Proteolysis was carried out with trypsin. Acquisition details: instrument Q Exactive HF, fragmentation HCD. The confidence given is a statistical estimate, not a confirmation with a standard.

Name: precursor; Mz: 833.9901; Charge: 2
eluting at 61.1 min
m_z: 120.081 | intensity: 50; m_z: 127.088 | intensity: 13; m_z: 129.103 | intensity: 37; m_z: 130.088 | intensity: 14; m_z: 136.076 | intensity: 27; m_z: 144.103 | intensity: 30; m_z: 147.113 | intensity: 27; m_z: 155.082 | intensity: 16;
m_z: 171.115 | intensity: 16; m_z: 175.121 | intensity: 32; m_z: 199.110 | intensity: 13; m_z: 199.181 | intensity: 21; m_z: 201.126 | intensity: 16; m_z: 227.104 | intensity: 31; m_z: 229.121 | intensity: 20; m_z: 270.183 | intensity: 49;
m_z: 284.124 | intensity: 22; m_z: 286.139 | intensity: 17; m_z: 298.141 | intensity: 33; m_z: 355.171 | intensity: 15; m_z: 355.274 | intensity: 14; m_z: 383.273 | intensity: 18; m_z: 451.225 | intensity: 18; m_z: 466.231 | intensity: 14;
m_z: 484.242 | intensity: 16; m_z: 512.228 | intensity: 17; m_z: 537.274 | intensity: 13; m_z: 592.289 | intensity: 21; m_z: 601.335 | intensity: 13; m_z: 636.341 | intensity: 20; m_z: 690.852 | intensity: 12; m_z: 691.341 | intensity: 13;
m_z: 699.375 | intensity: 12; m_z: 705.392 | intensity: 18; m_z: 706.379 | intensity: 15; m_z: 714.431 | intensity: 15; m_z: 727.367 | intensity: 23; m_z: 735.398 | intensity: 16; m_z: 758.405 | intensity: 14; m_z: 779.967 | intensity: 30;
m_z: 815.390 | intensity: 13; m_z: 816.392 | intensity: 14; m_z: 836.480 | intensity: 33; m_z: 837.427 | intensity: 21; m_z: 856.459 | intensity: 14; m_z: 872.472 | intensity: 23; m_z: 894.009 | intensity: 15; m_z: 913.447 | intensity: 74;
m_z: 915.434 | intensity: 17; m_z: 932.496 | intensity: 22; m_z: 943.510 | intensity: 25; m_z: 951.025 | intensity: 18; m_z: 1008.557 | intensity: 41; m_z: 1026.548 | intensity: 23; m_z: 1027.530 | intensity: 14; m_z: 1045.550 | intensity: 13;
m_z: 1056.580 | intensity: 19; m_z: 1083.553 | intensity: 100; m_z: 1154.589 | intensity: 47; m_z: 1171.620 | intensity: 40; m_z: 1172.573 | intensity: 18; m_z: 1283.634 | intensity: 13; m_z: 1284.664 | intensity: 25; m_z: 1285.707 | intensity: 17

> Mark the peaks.
- y1-H2O, 129.103
- y1-NH3, 130.088
- y1, 147.113
- b2, 171.115
- b3, 270.183
- a4, 355.274
- b4, 383.273
- y6, 636.341
- y8, 872.472
- y9, 943.510
- y10, 1056.580
- y11-NH3, 1154.589
- y11, 1171.620

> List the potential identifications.
LGVLIDLAHVSVATMK
Probability correct: 98%

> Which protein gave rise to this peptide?
Dipeptidase 1 (DPEP1, P16444), residues 206 to 221.

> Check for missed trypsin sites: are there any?
No site was missed.

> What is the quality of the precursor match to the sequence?
The theoretical value, m/z 833.9817, yields a relative error of +10.1 ppm.

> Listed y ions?
y1, y6, y8, y9, y10 and y11.